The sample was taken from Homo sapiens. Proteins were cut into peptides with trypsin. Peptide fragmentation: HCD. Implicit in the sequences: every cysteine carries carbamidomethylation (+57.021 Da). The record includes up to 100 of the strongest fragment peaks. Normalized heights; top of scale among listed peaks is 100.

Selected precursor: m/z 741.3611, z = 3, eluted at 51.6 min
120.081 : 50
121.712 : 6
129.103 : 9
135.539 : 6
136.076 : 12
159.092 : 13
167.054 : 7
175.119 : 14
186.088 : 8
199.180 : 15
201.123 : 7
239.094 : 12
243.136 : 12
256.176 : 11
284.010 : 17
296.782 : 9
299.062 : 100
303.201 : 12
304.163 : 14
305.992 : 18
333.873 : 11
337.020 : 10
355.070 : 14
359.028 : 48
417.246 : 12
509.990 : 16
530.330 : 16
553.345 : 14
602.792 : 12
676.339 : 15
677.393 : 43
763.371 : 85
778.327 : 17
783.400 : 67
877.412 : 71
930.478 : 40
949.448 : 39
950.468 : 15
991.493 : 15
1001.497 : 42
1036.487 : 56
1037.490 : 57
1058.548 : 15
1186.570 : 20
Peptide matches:
  RVPSLDDFAGQSWSSWVER (0.99)
Error: +2.8 ppm | Organism: Homo sapiens | Precursor neutral mass: 2221.061 Da | Order taken from the database: R1-V2, P3-L5, G10-Q11, S15-V17
Interpreted peaks: y1 at 175.12; y2 at 304.16; y5 at 676.34; y6 at 763.37; y7 at 949.45; y8 at 1036.49; b2 at 256.18; b5 at 553.35; b7 at 783.40; b8 at 930.48; b9 at 1001.50; b11 at 1186.57; int GQ at 186.09; int SL at 201.12; F immonium at 120.08; W immonium at 159.09; y8 13C at 1037.49